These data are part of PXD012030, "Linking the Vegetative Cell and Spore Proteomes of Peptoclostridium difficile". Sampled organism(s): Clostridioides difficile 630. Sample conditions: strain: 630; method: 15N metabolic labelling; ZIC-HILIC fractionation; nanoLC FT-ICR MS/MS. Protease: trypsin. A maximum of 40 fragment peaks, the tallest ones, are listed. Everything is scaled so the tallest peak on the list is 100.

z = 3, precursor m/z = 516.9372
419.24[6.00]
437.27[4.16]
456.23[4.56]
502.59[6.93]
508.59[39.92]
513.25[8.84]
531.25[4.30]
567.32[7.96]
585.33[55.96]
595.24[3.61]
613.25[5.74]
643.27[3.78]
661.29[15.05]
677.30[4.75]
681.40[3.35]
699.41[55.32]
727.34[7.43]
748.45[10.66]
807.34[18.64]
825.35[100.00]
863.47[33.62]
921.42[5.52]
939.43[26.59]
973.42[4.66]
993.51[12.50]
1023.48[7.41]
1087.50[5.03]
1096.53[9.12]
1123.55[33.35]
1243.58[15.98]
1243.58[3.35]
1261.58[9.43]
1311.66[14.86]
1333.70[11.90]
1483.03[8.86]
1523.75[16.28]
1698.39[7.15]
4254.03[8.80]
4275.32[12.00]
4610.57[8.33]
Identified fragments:
ion	m/z
y(7)	748.45
y(11)	1333.70
Likeliest peptide: TNFFQYPGPKPPR 60%